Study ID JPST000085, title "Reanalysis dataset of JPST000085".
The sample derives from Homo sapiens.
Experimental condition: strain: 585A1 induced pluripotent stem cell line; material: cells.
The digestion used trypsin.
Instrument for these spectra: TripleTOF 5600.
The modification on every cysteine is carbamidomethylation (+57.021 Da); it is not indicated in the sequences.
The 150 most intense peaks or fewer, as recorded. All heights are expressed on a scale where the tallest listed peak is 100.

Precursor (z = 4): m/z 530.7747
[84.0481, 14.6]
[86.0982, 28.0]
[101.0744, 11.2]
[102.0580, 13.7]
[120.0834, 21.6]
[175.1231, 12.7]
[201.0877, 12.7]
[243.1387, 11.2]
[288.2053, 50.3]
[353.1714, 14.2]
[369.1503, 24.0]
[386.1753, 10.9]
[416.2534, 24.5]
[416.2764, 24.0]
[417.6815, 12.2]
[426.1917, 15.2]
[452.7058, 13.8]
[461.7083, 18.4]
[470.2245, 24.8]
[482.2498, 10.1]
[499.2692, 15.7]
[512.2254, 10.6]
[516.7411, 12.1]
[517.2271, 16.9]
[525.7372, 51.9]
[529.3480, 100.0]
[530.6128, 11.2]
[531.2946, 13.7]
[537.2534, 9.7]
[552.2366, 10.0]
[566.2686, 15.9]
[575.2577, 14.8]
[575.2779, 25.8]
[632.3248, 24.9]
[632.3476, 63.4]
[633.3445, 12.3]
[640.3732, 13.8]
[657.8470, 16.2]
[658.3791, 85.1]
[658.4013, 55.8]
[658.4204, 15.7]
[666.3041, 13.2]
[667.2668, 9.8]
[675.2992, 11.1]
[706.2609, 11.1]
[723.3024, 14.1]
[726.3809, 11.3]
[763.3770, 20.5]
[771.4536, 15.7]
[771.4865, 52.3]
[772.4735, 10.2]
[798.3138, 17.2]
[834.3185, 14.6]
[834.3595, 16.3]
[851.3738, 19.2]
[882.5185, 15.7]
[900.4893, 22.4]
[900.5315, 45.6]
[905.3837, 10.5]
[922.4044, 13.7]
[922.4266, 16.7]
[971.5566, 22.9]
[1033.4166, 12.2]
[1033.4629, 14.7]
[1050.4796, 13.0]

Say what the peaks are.
- y1 +R, 175.12
- y2 +L, 288.21
- y3 +Q, 416.25
- y5 +EL, 658.38
- y6 +L, 771.49
- y7 +E, 900.53
- y8 +A, 971.56
- b3 +QEQ, 386.18
- b6 +HEA, 723.30
- b7 +Q, 851.37
- b7 2+, 426.19
- b8 +A, 922.40
- b8 2+, 461.71
- b9 +Q, 1050.48
- b9 2+, 525.74
- b10 2+ +V, 575.28
- b12 2+ +AE, 675.30
- y5-H2O, 640.37
- y7-H2O, 882.52
- b3-NH3, 369.15
- b7-NH3, 834.36
- b7-NH3 2+, 417.68
- b8-NH3, 905.38
- b8-H2O 2+, 452.71
- b9-NH3, 1033.42
- b9-H2O 2+, 516.74
- b9-NH3 2+, 517.23
- b10-H2O 2+, 566.27
- b12-H2O 2+, 666.30
- internal-EA, 201.09
- imm L/I, 86.10

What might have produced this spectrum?
QEQHEAQAQVAELELQLR - 0.99

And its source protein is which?
Nuclear mitotic apparatus protein 1 (NUMA1, Q14980), residues 664 to 681.

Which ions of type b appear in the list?
b3, b6, b7, b8, b9, b10 and b12.

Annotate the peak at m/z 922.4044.
The signal at m/z 922.4044 corresponds to b8, namely the first 8 residues (QEQHEAQA), charge 1+.

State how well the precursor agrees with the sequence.
m/z calculated: 530.7737. Resulting error: +1.8 ppm.